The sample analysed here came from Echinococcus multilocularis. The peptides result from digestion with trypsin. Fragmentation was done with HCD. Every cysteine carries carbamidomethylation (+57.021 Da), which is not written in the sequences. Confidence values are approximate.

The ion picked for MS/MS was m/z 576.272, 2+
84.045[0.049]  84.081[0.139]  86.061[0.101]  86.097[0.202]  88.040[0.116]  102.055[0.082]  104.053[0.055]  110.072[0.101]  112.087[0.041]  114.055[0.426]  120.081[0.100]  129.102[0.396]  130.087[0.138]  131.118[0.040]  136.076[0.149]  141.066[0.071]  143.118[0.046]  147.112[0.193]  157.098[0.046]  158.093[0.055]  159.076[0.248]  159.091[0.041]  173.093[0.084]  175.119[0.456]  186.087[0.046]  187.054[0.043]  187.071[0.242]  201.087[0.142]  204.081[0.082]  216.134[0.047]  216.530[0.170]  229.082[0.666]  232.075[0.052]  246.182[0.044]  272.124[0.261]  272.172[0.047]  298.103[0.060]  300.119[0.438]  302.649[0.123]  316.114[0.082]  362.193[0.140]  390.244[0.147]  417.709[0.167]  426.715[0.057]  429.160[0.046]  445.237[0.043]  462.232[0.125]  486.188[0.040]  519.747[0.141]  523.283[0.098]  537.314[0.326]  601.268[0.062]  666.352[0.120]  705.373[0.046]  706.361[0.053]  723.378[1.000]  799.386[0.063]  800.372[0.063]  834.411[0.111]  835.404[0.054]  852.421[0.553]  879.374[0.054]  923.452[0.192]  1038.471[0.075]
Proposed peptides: {"(ac)-ADAEGEFSKR": "99%"}
Formula: C48H74N14O19
Cleavages seen: 8 of 9
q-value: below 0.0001
Organism: Echinococcus multilocularis
Peaks accounted for:
723.378	y6
229.082	b2
852.421	y7
175.119	y1
300.119	b3
114.055	b1
537.314	y4
272.124	a3
159.076	int(DA-CO)
187.071	int(DA)
923.452	y8
417.709	y7-H2O^2+
390.244	y3
201.087	a2
519.747	y9^2+
362.193	y6^2+
84.081	Imm-K-NH3
462.232	y8^2+
666.352	y5
88.040	Imm-D
834.411	y7-H2O
86.061	a1
120.081	Imm-F
316.114	int(DAE)
102.055	Imm-E
1038.471	y9
298.103	int(DAE-H2O)
426.715	y7^2+
158.093	y1-NH3
835.404	y7-NH3
706.361	y6-NH3
84.045	Imm-E-H2O
216.134	int(SK)
705.373	y6-H2O
429.160	b4
112.087	Imm-R-NH3
486.188	b5